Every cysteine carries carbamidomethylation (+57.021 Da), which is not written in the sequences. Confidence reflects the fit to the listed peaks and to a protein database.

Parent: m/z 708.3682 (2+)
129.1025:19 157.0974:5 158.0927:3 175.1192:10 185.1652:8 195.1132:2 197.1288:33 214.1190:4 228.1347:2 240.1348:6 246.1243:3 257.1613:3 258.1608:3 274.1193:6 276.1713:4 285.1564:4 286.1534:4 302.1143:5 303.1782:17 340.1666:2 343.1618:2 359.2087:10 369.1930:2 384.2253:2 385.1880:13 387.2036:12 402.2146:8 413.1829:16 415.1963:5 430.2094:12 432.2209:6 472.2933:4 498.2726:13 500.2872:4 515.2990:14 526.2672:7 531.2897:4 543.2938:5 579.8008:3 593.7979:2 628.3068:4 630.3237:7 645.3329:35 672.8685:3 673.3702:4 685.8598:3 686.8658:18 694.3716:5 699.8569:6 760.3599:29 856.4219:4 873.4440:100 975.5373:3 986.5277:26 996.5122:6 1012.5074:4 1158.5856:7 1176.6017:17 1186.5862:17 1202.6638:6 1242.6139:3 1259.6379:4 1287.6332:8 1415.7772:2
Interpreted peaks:
760.36  y5
873.44  y6 +L
986.53  y7 +L
228.13  b2 +IN
430.21  b4 +AM
543.29  b5 +L
129.10  y1-H2O
856.42  y6-NH3
413.18  b4-NH3
526.27  b5-NH3
402.21  a4
515.30  a5
699.86  prec-NH3++
Hits:
1) INAMLLY[+79.9663]IEKK [0.99]
Modifications: phosphorylation on Y7 | Elemental formula: C62H107N14O19PS | Theoretical neutral mass: 1414.7295 Da | Mass error: -5.4 ppm | Cleavages seen: 4 of 10 | Observed mass: 1414.722 Da

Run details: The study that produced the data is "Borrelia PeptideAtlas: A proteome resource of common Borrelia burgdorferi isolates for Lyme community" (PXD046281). Source species: Borreliella burgdorferi. Experimental condition: run type: fraction series; strain: B31-5A4; extract: total proteome, high pH reversed-phase fractionation; fraction: fraction 7.